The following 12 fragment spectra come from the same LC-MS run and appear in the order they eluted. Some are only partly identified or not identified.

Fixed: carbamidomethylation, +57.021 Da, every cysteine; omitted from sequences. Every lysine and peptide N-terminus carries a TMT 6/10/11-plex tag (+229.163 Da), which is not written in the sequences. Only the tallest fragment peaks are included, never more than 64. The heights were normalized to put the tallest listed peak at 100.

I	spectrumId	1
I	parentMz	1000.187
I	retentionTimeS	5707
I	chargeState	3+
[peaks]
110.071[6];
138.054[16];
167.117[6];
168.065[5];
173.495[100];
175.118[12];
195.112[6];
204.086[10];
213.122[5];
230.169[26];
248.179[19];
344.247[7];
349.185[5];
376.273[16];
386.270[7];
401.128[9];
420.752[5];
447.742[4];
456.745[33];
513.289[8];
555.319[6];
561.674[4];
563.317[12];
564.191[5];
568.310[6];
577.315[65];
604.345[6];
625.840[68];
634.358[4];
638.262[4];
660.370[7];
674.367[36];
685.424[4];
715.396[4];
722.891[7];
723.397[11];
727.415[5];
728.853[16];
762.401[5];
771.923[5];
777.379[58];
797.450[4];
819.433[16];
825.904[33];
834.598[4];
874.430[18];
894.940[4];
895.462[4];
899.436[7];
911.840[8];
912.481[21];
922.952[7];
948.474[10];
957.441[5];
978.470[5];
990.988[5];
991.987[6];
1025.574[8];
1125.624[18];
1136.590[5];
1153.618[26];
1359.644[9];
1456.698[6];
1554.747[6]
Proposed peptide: RWPQDLQPPPPPGPQEEGQEEK as its M+1 isotope 0.99
Share of listed intensity explained: 65%
Interpreted peaks:
  167.117 int(PP-CO)
  195.112 int(PP)
  230.169 intact tag
  349.185 int(PPPG)
  376.273 y1
  386.270 b1
  447.742 b5-H2O 2+
  456.745 b5 2+
  513.289 b6 2+
  555.319 b2-NH3
  568.310 b7-H2O 2+
  577.315 b7 2+
  625.840 b8 2+
  634.358 y3
  674.367 b9 2+
  722.891 b10 2+
  723.397 b10 2+ iso1
  728.853 y11 2+
  777.379 y12 2+
  797.450 b4
  819.433 y5
  825.904 y13 2+
  874.430 y14 2+
  895.462 b5-NH3
  912.481 b5
  922.952 y15 2+
  948.474 y6
  978.470 y16-NH3 2+
  1125.624 a7
  1136.590 b7-NH3
  1153.618 b7
  1359.644 y10
  1456.698 y11

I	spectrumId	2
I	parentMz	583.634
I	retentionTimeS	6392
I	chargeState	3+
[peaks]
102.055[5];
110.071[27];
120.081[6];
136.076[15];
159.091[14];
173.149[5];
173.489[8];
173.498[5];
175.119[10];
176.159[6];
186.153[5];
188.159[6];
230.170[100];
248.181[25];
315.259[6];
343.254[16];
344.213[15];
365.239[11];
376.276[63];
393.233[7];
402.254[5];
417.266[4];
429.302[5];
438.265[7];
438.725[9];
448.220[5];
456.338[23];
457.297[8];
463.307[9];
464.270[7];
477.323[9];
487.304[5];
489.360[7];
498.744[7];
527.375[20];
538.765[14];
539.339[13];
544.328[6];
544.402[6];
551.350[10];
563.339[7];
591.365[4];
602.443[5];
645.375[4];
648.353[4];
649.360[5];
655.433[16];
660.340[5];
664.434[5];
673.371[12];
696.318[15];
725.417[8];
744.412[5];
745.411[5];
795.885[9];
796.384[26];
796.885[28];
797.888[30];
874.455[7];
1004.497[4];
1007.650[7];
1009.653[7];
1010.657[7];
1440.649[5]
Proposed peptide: NISEAEEWYK, carrying a sodium ion in place of a proton (+21.982 Da) at an undetermined site 0.90
Interpreted peaks:
  102.055 immonium E
  136.076 immonium Y
  159.091 immonium W
  230.170 intact tag
  344.213 b1
  376.276 y1
  429.302 a2
  438.725 y4 2+
  457.297 b2
  538.765 y6 2+
  539.339 y2
  544.328 b3
  645.375 a4
  673.371 b4
  725.417 y3
  744.412 b5

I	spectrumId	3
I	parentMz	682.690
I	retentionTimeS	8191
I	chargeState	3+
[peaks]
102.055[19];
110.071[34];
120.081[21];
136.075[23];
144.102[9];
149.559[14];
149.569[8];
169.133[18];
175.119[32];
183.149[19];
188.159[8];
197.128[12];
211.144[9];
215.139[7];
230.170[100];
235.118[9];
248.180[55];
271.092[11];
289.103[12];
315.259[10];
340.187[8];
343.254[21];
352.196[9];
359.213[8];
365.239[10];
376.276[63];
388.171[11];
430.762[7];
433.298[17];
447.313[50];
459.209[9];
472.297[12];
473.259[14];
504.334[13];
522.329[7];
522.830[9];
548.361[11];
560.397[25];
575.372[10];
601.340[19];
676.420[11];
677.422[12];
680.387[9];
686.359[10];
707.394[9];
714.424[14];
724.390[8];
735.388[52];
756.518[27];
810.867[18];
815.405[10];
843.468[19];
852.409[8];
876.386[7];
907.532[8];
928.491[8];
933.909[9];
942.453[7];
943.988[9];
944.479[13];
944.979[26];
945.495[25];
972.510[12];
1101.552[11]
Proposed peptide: IEELEEELEAERTAR 0.45; or IEELEEEIEAERATR 0.40; or anything else 0.15
The fragments do not clearly separate these candidates.
Interpreted peaks (best match):
  102.055 immonium E
  175.119 y1
  230.170 intact tag
  315.259 a1
  343.254 b1
  352.196 y6 2+
  472.297 b2
  473.259 y8 2+
  601.340 b3
  686.359 y6-NH3
  714.424 b4
  815.405 y7-NH3
  843.468 b5
  852.409 y14 2+
  928.491 y8-NH3
  972.510 b6
  1101.552 b7

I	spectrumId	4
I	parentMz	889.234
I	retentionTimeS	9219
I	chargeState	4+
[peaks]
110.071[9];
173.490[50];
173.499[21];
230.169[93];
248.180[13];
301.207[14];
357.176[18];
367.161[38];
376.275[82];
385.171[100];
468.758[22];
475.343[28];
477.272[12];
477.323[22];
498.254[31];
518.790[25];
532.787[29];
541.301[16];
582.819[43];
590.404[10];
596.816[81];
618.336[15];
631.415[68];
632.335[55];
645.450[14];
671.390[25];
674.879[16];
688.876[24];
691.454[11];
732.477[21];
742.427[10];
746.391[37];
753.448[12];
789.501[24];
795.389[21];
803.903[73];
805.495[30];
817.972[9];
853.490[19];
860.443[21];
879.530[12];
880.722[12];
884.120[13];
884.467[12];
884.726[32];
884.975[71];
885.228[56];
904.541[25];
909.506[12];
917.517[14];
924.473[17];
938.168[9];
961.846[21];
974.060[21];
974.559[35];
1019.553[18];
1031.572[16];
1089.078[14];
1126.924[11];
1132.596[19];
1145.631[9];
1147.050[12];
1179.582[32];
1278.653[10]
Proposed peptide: ALQEAHQQT[Formyl]LDDLQAEEDKVNTLTK 0.85; or anything else 0.15
Share of listed intensity explained: 44%
Interpreted peaks:
  110.071 immonium H
  230.169 intact tag
  301.207 b1
  357.176 int(DLQ)
  376.275 y1
  477.323 y2
  590.404 y3
  631.415 y7 2+
  671.390 b4
  691.454 y4
  742.427 b5
  753.448 y9 2+
  795.389 b12-H2O 2+
  805.495 y5
  817.972 y10 2+
  853.490 y11 2+
  884.120 b19 3+
  884.726 parent-H2O 4+
  884.975 parent-NH3 4+
  885.228 parent-NH3 4+ iso1
  917.517 y12 2+
  938.168 y20 3+
  961.846 y21 3+
  974.060 y13 2+
  974.559 y13 2+ iso1
  1031.572 y14 2+
  1089.078 y15 2+
  1145.631 y16 2+
  1147.050 b18 2+

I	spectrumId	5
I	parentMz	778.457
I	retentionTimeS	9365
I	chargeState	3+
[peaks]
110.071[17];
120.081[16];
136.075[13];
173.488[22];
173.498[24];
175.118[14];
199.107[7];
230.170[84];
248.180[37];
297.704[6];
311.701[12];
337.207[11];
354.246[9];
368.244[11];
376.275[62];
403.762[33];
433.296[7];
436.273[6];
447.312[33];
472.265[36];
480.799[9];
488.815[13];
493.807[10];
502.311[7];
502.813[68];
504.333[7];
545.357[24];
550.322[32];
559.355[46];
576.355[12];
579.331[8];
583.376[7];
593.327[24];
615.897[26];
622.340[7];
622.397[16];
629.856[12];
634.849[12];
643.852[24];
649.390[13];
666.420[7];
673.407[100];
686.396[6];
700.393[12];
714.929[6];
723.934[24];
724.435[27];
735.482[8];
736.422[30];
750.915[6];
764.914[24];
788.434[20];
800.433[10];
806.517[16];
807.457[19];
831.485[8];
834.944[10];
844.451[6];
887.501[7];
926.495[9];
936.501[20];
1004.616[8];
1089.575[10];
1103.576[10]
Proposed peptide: unidentified

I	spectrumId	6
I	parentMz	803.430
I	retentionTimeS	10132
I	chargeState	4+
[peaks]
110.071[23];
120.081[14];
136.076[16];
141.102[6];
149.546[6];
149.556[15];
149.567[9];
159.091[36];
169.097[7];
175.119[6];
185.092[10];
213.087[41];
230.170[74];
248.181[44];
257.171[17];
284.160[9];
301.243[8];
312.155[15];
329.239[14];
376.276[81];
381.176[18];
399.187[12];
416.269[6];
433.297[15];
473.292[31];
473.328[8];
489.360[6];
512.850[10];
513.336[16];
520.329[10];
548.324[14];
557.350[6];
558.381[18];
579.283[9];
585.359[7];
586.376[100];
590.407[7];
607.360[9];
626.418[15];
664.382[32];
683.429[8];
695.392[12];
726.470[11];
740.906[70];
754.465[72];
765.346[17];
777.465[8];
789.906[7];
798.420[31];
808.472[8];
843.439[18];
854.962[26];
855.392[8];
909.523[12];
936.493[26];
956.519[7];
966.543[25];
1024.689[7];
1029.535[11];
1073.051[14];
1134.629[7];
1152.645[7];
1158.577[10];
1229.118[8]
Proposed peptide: VSGLPAPDVSWYLN[Deamidated]GRPVQSDDLHK as its M+1 isotope 0.90
Share of listed intensity explained: 71%
Interpreted peaks:
  110.071 immonium H
  136.076 immonium Y
  141.102 int(PA-CO)
  159.091 immonium W
  169.097 int(PA)
  185.092 int(PD-CO)
  213.087 int(PD)
  230.170 intact tag
  257.171 y2 2+
  301.243 a1
  312.155 int(PDV)
  329.239 b1
  376.276 y1
  381.176 int(PAPD)
  399.187 int(PDVS)
  416.269 b2
  473.292 b3
  513.336 y2
  558.381 a4
  586.376 b4
  626.418 y3
  683.429 b5
  726.470 a6
  740.906 y11 2+
  754.465 b6
  789.906 y12-NH3 2+
  798.420 y12 2+
  854.962 y13 2+
  936.493 y14 2+
  966.543 b8
  1029.535 y15 2+
  1073.051 y16 2+
  1134.629 b10-H2O
  1152.645 b10

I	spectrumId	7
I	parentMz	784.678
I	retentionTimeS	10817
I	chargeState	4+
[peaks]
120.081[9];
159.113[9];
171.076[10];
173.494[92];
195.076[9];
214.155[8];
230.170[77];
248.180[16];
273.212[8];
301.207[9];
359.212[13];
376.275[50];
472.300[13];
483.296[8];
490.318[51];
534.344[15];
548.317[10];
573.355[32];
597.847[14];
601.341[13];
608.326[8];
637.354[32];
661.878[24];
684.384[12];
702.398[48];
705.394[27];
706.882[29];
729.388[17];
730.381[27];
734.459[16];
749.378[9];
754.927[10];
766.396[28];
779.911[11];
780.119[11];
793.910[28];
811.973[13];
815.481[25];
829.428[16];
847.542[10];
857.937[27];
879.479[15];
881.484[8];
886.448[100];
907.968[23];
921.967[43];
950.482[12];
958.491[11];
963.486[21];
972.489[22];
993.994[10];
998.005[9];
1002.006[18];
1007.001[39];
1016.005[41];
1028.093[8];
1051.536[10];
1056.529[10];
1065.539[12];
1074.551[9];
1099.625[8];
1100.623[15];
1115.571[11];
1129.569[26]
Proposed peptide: ELEELSERLEEAGGVTSTQIELNK as its M+3 isotope 0.98
Share of listed intensity explained: 32%
Interpreted peaks:
  230.170 intact tag
  359.212 b1
  376.275 y1
  472.300 b2
  490.318 y2
  601.341 b3
  608.326 b8 2+
  729.388 b10 2+
  730.381 b4
  793.910 b11 2+
  829.428 b12 2+
  857.937 b13 2+
  886.448 b14 2+

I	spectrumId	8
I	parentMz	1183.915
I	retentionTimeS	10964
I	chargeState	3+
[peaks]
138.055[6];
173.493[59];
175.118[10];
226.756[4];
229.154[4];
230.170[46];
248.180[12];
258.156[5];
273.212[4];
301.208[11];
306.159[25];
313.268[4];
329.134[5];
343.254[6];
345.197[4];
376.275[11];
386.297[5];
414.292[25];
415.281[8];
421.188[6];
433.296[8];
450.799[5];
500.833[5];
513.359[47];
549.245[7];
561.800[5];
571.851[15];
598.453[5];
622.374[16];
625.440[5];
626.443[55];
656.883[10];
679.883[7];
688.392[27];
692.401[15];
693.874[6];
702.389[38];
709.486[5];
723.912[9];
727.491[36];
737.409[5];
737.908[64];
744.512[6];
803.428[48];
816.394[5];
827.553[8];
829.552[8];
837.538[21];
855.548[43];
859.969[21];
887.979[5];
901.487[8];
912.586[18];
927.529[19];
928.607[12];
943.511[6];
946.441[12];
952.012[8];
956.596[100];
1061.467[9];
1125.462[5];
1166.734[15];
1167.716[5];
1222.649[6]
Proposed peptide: LKEAQNTCAMLTTFNEIDM[Oxidation]SNIQDMR as its M+1 isotope 0.98
Share of listed intensity explained: 36%
Interpreted peaks:
  175.118 y1
  230.170 intact tag
  306.159 y2
  343.254 b1
  415.281 b3 2+
  421.188 y3
  450.799 b4 2+
  549.245 y4
  571.851 b6 2+
  622.374 b7 2+
  693.874 b8-NH3 2+
  702.389 b8 2+
  737.908 b9 2+
  803.428 b10 2+
  829.552 b3
  859.969 b11 2+
  901.487 b12-H2O 2+
  946.441 y8-CH4SO
  952.012 b13-H2O 2+
  1061.467 y9-CH4SO
  1125.462 y9

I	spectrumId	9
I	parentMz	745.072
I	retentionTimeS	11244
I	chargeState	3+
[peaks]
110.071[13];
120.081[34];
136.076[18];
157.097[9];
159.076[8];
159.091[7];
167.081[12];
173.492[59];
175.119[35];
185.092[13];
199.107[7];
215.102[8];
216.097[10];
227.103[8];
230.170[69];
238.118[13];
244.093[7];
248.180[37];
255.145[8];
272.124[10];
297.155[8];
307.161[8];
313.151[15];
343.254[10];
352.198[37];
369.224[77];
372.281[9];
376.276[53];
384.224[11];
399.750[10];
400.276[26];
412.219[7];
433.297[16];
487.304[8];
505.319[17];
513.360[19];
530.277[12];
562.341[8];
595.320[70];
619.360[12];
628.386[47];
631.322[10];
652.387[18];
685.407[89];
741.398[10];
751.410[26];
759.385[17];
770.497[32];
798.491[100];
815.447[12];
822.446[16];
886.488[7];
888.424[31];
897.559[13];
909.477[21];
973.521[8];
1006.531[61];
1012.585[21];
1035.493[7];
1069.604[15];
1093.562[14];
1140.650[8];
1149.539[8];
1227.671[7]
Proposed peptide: GLLDGLVN[Deamidated]GASPSAGVPEPPR 0.99
Share of listed intensity explained: 66%
Interpreted peaks:
  157.097 int(GV)
  159.076 int(AS)
  167.081 int(SP-H2O)
  175.119 y1
  185.092 int(SP)
  199.107 int(PE-CO)
  215.102 int(VN[Deamidated])
  216.097 int(GAS)
  227.103 int(PE)
  230.170 intact tag
  244.093 int(N[Deamidated]GA)
  255.145 y2-NH3
  272.124 int(VN[Deamidated]G)
  313.151 int(GASP)
  352.198 y3-NH3
  369.224 y3
  372.281 a2
  400.276 b2
  412.219 int(PSAGV)
  513.360 b3
  595.320 y5
  628.386 b4
  685.407 b5
  751.410 y7
  770.497 a6
  798.491 b6
  822.446 y8
  897.559 b7
  909.477 y9
  1006.531 y10
  1012.585 b8
  1069.604 b9
  1093.562 y11
  1140.650 b10
  1227.671 b11

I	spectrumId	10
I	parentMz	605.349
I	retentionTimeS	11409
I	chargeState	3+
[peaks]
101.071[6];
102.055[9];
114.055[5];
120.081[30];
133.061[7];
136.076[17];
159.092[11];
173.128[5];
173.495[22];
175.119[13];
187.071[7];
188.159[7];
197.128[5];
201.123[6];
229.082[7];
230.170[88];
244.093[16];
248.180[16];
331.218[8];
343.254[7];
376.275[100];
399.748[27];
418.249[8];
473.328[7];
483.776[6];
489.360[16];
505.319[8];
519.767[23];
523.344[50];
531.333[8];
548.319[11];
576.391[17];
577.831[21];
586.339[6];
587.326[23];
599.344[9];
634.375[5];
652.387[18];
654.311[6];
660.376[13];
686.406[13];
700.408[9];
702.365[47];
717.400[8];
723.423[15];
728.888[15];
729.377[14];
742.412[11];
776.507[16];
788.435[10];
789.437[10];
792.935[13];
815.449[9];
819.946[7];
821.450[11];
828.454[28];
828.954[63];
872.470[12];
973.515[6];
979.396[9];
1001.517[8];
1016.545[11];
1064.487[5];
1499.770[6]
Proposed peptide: TSLEGALDSLSLK with a sodium ion in place of a proton (+21.982 Da) (unlocalised) 0.90
Interpreted peaks:
  102.055 immonium E
  230.170 intact tag
  331.218 b1
  376.275 y1
  418.249 b2
  489.360 y2
  531.333 b3
  576.391 y3
  577.831 y9 2+
  599.344 parent-H2O 3+
  660.376 b4
  717.400 b5
  742.412 y12 2+
  776.507 y5
  788.435 b6
  789.437 b6 iso1

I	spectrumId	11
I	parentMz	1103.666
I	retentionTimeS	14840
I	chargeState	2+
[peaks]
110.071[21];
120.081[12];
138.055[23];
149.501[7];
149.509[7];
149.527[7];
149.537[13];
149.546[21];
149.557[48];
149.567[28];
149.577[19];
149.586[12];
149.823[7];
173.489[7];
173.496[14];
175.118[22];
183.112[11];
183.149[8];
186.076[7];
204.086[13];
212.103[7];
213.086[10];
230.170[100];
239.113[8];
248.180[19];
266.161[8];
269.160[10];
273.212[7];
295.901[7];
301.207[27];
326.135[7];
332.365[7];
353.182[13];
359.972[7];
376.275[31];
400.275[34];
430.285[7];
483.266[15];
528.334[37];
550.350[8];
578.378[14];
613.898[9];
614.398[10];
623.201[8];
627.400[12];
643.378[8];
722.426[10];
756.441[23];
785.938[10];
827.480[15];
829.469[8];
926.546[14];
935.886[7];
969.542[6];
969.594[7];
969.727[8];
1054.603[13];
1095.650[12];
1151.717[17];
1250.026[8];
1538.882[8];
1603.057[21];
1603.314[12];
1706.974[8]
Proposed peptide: AVQVEAVQPLLLENLALR as its M+1 isotope 0.99
Share of listed intensity explained: 34%
Interpreted peaks:
  175.118 y1
  230.170 intact tag
  273.212 a1
  301.207 b1
  400.275 b2
  528.334 b3
  627.400 b4
  756.441 b5
  827.480 b6
  926.546 b7
  1054.603 b8
  1151.717 y10

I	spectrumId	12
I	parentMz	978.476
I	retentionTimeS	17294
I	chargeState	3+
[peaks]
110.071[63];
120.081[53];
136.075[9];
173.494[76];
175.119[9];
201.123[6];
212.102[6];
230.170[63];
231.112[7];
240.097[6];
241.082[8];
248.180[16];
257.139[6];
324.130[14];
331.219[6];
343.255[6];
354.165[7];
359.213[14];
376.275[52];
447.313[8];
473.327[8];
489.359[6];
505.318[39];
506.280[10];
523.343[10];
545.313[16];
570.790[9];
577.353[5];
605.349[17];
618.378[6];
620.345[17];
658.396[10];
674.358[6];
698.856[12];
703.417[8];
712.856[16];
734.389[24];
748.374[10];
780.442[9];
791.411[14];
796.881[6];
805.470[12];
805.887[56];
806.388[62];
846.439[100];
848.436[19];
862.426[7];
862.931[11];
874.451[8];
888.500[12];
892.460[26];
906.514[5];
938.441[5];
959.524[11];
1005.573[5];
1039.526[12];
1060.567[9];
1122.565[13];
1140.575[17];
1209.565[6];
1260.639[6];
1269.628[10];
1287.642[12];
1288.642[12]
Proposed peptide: SLDIFTVGSSGDGVVTN[Deamidated]SAWEMFQR 0.30; or SLDIFTVGSSGDGVVTNSAWEMFQ[Deamidated]R 0.20; or anything else 0.50
Interpreted peaks (best match):
  120.081 immonium F
  175.119 y1
  230.170 intact tag
  545.313 b3
  658.396 b4
  805.470 b5
  888.500 b6-H2O
  906.514 b6
  1005.573 b7

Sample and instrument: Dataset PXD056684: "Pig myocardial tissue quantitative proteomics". The sample was taken from Sus scrofa domesticus. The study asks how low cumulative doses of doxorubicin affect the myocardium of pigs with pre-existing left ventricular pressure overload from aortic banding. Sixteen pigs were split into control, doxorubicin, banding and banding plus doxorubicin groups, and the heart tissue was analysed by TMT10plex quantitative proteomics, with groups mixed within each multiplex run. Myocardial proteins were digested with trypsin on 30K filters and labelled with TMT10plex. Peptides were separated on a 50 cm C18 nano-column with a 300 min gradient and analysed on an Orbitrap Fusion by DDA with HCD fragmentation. The peptides result from digestion with trypsin. Fragmentation by HCD; spectra measured on Orbitrap Fusion.